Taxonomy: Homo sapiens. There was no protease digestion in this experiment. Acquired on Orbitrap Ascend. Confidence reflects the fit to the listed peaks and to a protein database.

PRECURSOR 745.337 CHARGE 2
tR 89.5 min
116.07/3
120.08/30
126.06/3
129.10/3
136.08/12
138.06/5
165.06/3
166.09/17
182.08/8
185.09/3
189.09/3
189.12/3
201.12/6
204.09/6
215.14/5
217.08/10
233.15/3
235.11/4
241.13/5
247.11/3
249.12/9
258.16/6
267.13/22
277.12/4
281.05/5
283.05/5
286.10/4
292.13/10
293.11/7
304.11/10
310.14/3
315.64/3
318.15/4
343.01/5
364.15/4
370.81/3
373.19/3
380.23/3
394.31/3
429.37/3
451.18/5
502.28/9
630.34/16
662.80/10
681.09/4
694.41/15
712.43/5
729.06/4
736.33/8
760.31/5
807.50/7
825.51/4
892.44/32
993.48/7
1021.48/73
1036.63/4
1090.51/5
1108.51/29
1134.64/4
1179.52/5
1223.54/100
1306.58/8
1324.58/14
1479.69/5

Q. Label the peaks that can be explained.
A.
imm. F	120.08
y1	166.09
internal ES-CO	189.09
internal ES	217.08
b2-NH3	241.13
y2-H2O	249.12
b2	258.16
y2	267.13
internal FE	277.12
internal SDT-H2O	286.10
internal SDT	304.11
y3-H2O	364.15
b6(2+)	373.19
y4-H2O	451.18
b4	502.28
b5	630.34
b11(2+)	662.80
precursor-H2O(2+)	736.33
b7	892.44
a8	993.48
b8	1021.48
b9	1108.51
b10	1223.54
b11-H2O	1306.58
b11	1324.58

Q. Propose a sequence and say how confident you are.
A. TRIMQDFESDTF - high

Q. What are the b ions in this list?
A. b2, b4, b5, b6, b7, b8, b9, b10 and b11.

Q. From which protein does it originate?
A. Dihydrofolate reductase (DHFR, P00374), residues 137 to 148; the same sequence is also encoded elsewhere (other genes: 1).

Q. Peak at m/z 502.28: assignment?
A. Ion: b4. m/z: 502.28. Corresponds to the first 4 residues (TRIM), charge 1+.